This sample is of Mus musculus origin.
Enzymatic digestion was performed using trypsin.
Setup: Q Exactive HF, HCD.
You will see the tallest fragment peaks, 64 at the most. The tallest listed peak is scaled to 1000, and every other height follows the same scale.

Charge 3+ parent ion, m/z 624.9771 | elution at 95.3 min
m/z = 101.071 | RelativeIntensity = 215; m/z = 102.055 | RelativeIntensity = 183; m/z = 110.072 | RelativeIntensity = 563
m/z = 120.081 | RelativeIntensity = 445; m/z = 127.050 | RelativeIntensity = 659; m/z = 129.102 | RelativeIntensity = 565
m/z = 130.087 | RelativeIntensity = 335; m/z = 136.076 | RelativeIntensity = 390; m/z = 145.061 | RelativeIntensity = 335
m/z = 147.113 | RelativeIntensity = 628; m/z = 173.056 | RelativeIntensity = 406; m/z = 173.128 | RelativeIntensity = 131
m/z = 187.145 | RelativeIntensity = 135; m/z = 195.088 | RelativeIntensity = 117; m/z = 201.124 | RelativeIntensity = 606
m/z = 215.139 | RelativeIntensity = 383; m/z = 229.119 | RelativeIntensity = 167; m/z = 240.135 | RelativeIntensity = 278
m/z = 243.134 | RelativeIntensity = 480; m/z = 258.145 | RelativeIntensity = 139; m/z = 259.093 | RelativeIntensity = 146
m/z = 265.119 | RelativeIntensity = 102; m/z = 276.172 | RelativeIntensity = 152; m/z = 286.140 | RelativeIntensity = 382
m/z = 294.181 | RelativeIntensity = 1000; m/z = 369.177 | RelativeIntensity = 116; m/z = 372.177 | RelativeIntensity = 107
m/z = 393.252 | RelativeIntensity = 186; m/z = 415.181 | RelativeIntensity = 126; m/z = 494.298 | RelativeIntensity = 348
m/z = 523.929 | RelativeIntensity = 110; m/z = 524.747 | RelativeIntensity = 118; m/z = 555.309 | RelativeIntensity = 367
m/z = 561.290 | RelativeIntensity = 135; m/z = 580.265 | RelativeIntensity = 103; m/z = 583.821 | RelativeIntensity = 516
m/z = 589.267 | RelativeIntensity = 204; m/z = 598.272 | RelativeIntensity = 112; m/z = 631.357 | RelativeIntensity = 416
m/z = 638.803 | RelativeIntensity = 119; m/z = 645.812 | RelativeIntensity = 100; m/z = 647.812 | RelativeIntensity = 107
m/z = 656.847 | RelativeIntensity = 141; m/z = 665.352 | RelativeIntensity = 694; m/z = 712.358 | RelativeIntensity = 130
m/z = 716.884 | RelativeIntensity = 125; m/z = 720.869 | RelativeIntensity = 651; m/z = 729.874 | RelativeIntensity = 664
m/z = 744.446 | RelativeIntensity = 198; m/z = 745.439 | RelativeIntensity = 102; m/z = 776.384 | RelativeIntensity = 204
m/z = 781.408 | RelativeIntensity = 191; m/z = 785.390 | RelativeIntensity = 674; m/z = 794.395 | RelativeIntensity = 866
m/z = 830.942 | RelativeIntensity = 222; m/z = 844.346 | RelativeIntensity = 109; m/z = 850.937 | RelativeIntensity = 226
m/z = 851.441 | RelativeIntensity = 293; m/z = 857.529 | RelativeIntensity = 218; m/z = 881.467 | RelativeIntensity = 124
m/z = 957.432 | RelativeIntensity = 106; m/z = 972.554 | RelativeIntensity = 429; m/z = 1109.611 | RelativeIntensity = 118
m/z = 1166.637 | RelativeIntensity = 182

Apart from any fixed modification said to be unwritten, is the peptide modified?
Nope.

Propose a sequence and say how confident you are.
GDLEEYGHDLLHTVFK 0.99

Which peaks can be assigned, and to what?
ion	m/z
immonium E	102.055
immonium H	110.072
immonium F	120.081
y1-18	129.102
y1-17	130.087
immonium Y	136.076
a2	145.061
y1	147.113
b2	173.056
int(TV-28)	173.128
int(GH)	195.088
int(TV)	201.124
int(LE-28)	215.139
int(DL)	229.119
int(LE)	243.134
a3	258.145
int(EE)	259.093
y2-18	276.172
b3	286.140
y2	294.181
int(LEE)	372.177
y3	393.252
b4	415.181
y4	494.298
y9^2+	555.309
y10^2+	583.821
y5	631.357
y11^2+	665.352
y12-18^2+	720.869
y12^2+	729.874
y6	744.446
y13-18^2+	785.390
y13^2+	794.395
y14^2+	850.937
y14^2+ iso1	851.441
y7	857.529
y8	972.554
y9	1109.611
y10	1166.637

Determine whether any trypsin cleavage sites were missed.
None were missed.